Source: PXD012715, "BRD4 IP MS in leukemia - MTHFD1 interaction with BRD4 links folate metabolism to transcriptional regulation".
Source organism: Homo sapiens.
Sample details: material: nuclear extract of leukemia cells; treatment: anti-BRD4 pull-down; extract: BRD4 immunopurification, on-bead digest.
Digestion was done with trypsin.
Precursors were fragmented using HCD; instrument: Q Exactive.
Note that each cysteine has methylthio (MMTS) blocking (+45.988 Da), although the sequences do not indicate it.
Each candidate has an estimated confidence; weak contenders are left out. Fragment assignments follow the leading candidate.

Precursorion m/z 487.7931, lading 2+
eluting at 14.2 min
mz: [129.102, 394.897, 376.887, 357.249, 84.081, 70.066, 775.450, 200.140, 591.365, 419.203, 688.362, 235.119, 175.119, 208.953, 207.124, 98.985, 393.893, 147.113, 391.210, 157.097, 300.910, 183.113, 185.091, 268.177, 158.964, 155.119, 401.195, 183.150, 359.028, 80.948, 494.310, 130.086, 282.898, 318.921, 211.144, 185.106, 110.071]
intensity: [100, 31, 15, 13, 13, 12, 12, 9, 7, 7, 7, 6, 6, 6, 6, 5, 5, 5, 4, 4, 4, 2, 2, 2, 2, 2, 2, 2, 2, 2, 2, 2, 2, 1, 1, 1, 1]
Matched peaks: y(1) +K = 147.113; y(3) +PI = 357.249; y(4) +H = 494.310; y(5) +P = 591.365; y(7) +PS = 775.450; b(2) +AK = 200.140; y(1)-H2O = 129.102; y(1)-NH3 = 130.086; b(2)-NH3 = 183.113; int(PSPH) = 419.203; imm. P = 70.066; imm. K-NH3 = 84.081; imm. H = 110.071
Leading candidate: AKPSPHPIK - confident
Mods: none
Formula: C45H75N13O11
Precursor mass error: +0.8 ppm
Share of listed intensity explained: 60%
Cleavages seen: 5 of 8
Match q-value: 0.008
Protein match: MYND-type zinc finger-containing chromatin reader ZMYND8 (ZMYND8, Q9ULU4)
Position in protein: 679-687
Protein's organism: Homo sapiens
Observed mass: 973.572 Da
Order not fixed by the main ion series: A1-K2, P3-S4, P7-I8